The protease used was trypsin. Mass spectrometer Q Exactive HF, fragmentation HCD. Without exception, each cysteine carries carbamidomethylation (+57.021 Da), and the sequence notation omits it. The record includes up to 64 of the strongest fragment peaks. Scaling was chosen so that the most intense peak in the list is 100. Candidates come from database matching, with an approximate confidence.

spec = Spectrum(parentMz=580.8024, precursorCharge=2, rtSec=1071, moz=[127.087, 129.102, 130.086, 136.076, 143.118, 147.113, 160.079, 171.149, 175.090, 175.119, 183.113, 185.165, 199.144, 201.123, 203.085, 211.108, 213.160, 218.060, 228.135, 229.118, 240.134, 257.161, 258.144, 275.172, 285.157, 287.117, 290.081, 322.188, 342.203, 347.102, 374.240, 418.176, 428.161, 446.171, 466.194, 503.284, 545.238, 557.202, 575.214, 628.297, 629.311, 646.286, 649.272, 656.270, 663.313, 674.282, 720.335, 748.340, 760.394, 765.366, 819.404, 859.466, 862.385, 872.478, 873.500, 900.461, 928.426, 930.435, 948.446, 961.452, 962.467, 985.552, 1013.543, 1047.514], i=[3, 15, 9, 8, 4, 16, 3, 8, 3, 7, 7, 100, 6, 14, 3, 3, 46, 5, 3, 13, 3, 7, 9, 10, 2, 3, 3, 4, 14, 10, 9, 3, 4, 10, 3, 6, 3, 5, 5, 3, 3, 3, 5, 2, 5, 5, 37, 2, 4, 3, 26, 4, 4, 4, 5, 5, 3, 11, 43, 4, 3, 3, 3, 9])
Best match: IVEVGCEVQK, probability 0.99
Modifications: only the fixed ones; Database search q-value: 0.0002; Order not fixed by the main ion series: none
Peak annotations: {"y1-H2O": 129.102, "y1-NH3": 130.086, "y1": 147.113, "a2": 185.165, "internal VE-CO": 201.123, "internal VE-H2O": 211.108, "b2": 213.160, "internal GC": 218.060, "internal VQ": 228.135, "internal VE": 229.118, "y2-H2O": 257.161, "y2-NH3": 258.144, "y2": 275.172, "internal CE": 290.081, "b3": 342.203, "internal GCE": 347.102, "y3": 374.240, "internal EVGC": 446.171, "y4": 503.284, "y5-NH3": 646.286, "y5": 663.313, "y6": 720.335, "y7": 819.404, "y8-H2O": 930.435, "y8": 948.446, "y9": 1047.514}